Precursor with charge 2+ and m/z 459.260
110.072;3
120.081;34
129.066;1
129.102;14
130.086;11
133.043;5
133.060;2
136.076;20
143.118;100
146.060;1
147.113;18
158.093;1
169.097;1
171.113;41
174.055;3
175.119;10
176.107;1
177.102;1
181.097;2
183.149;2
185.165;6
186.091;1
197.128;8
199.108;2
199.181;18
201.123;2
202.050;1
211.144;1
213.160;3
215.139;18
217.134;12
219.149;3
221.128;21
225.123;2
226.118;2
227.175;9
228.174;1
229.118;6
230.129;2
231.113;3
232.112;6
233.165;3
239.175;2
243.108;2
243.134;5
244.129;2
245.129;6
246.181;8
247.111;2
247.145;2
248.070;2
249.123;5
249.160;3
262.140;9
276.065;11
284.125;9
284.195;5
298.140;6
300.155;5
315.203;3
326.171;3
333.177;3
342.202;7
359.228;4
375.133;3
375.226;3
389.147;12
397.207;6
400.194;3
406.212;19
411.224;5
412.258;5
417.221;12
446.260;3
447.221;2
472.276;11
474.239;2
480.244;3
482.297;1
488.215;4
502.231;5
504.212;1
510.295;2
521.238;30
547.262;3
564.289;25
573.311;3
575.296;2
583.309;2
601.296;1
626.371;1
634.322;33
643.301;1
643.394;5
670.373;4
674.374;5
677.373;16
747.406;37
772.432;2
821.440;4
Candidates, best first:
* AVLLDC(+57.02)VK [0.99]
Formula: C40H72N10O12S
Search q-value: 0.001
Precursor neutral mass: 916.505 Da
Residues the ladder does not order: A1-V2
Fragment ions:
129.102: y1-H2O
130.086: y1-NH3
133.043: imm. C(cam)
143.118: a2
147.113: y1
171.113: b2
246.181: y2
284.195: b3
342.202: LLD internal
375.133: DC(+57.02)V internal
389.147: LDC(+57.02) internal
406.212: y3
488.215: LDC(+57.02)V internal
502.231: LLDC(+57.02) internal
504.212: y4-NH3
521.238: y4
634.322: y5
747.406: y6

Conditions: Species in the dataset: Spodoptera frugiperda and Trichoplusia ni. Experimental condition: strain: Sf21; material: cells; extract: tryptic peptides, high pH reversed-phase prefractionated; method: MaxQuant Andromeda peak list, HCD FTMS. Proteolytic enzyme: trypsin. Fragment m/z values are singly charged equivalents where a charge could be assigned, and as recorded otherwise.